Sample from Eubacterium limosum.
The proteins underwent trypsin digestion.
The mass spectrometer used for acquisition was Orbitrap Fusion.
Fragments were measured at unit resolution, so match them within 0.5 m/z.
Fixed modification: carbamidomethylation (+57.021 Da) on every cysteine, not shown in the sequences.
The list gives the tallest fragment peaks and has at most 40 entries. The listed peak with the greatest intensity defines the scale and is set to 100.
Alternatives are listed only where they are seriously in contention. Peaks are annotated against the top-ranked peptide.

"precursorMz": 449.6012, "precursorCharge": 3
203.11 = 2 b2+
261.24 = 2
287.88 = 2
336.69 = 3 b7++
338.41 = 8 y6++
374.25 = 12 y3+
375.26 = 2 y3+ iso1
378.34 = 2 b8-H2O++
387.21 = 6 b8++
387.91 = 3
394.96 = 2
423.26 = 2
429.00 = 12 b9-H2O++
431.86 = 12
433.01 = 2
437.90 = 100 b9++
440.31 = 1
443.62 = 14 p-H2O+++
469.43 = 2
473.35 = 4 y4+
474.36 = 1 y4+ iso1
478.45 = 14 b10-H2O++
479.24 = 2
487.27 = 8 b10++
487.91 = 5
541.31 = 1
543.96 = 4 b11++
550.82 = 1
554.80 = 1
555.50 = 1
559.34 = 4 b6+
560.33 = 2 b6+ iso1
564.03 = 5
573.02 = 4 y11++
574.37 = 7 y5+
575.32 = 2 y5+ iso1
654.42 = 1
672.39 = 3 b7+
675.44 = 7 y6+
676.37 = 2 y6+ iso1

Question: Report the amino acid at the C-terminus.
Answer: K = lysine.

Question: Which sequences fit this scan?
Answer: TTLTAAITTVLNK
P(correct): 0.99